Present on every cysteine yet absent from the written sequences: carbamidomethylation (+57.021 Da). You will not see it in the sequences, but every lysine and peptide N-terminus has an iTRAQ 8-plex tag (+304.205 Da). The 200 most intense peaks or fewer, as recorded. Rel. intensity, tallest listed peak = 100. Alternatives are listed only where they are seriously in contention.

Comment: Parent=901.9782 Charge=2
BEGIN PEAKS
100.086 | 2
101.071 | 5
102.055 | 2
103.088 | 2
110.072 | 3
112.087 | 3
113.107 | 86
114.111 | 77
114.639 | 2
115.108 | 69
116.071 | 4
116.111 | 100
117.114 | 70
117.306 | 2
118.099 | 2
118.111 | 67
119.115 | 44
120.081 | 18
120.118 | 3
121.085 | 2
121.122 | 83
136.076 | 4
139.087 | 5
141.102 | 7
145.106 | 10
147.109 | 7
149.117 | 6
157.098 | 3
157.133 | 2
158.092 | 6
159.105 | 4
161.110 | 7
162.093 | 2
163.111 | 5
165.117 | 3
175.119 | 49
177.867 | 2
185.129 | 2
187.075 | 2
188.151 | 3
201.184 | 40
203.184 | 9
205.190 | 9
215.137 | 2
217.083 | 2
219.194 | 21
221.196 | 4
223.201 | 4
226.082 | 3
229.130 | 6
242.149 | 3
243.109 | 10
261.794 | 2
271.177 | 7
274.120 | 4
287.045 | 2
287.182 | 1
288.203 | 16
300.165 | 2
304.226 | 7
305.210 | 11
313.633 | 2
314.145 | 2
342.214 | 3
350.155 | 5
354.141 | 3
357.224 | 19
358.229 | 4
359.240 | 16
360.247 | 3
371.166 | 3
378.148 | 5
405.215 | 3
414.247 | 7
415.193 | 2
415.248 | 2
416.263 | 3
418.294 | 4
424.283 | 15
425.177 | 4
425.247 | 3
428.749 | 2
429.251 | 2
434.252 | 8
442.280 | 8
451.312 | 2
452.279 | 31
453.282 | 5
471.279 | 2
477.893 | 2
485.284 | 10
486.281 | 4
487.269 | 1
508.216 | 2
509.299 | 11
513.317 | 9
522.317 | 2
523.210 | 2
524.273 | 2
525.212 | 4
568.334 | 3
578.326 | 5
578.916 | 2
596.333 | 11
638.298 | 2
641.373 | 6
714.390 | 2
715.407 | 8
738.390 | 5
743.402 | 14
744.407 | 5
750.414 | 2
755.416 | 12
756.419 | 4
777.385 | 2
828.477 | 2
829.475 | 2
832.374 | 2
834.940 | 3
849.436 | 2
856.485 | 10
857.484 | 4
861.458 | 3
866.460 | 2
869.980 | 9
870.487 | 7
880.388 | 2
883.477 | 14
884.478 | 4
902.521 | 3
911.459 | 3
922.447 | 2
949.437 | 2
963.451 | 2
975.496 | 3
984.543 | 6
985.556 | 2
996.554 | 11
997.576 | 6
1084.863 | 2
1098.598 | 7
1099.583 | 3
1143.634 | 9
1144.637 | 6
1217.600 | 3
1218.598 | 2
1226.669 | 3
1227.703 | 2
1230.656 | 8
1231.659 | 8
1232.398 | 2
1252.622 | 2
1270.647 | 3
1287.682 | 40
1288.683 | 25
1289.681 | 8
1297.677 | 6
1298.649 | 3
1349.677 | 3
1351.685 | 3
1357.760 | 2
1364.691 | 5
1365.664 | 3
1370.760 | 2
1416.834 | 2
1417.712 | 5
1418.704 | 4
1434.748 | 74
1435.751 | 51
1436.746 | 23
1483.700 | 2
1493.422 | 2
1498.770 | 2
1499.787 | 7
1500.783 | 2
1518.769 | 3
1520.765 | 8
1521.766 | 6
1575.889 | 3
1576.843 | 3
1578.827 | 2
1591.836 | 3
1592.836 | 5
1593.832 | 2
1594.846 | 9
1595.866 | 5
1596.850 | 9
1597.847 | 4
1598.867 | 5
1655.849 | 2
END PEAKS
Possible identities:
1) FGSFLQNQAM(ox)ALR - 99%
Modified residues: oxidation on M10
Molecular formula: C73[13C]7H127N22[15N]O22S
Calculated monoisotopic mass: 1801.9452 Da
Matched intensity: 60%
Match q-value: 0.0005
Taxon: Phaeodactylum tricornutum
Peak identities: Q immonium 101.071 | R-NH3 immonium 112.087 | reporter 113.107 | reporter 114.111 | reporter 115.108 | reporter 116.111 | reporter 117.114 | reporter 118.111 | reporter 119.115 | reporter 120.118 | reporter 121.122 | y1-NH3 158.092 | y1 175.119 | y2-NH3 271.177 | y2 288.203 | tag ion 305.210 | internal NQA 314.145 | y3-NH3 342.214 | y3 359.240 | y3 M+1 360.247 | internal QNQ 371.166 | internal GSFL 405.215 | a1 424.283 | y4-CH4SO 442.280 | b1 452.279 | b1 M+1 453.282 | b2 509.299 | y5-CH4SO 513.317 | a3 568.334 | b3-H2O 578.326 | b3 596.333 | y6-CH4SO 641.373 | a4 715.407 | b4 743.402 | b4 M+1 744.407 | y7-CH4SO 755.416 | y7-CH4SO M+1 756.419 | b5 856.485 | b5 M+1 857.484 | precursor-CH4SO 2+ 869.980 | precursor-CH4SO 2+ M+1 870.487 | y8-CH4SO 883.477 | y8-CH4SO M+1 884.478 | b6 984.543 | y9-CH4SO 996.554 | b7 1098.598 | y11-CH4SO 1230.656 | y11-CH4SO M+1 1231.659 | y12-CH4SO 1287.682 | y12-CH4SO M+1 1288.683 | y12-CH4SO M+2 1289.681 | b9 1297.677 | y12 1351.685

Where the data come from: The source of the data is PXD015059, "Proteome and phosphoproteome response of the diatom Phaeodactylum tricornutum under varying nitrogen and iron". The sample was sourced from Phaeodactylum tricornutum. Sample conditions: material: cells. The proteins underwent trypsin digestion. Data were collected on LTQ Orbitrap Velos.